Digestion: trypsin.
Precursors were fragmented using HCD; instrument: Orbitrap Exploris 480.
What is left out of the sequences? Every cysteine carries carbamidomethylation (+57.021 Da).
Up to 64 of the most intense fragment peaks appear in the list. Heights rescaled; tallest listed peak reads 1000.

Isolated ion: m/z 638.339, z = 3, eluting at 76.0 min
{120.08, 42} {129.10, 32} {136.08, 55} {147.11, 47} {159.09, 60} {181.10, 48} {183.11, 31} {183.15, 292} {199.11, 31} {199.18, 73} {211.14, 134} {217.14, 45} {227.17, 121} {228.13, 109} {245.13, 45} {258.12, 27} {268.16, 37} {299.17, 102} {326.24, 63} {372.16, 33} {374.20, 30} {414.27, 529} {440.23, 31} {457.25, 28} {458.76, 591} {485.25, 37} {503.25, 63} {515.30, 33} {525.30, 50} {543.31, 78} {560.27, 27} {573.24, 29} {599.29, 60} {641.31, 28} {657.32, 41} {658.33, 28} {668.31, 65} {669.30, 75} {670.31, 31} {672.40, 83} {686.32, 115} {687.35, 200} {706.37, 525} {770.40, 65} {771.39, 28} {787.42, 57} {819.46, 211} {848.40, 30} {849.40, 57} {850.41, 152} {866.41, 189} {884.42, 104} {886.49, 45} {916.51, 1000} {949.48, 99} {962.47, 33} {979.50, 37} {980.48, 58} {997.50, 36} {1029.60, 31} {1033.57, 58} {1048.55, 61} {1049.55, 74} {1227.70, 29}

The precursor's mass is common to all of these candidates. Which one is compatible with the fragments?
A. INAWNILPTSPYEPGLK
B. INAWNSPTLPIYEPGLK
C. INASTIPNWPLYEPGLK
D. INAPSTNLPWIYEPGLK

B, which is INAWNSPTLPIYEPGLK. Ion matches (b and y): 8 for A, 17 for B, 10 for C and 7 for D.

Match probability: 99%
Annotation:
y(8): 916.51
y(8)^2+: 458.76
y(4): 414.27
y(6): 706.37
int. LP-CO: 183.15
y(7): 819.46
b(8)-H2O: 866.41
int. LP: 211.14
b(6): 686.32
b(2): 228.13
b(8): 884.42
b(3): 299.17
y(5): 543.31
b(6)-NH3: 669.30
b(6)-H2O: 668.31
int. PIYE: 503.25
b(5): 599.29
imm(W): 159.09
b(9)-NH3: 980.48
imm(Y): 136.08
y(5)-H2O: 525.30
int. PT-H2O: 181.10
y(1): 147.11
int. PIYEPG: 657.32
b(9)-H2O: 979.50
int. PGL: 268.16
b(4): 485.25
b(9): 997.50
int. NAW: 372.16
y(9)^2+: 515.30
y(1)-H2O: 129.10
int. PT: 199.11
y(9): 1029.60
int. PIY: 374.20
y(11): 1227.70
a(4): 457.25
int. AW: 258.12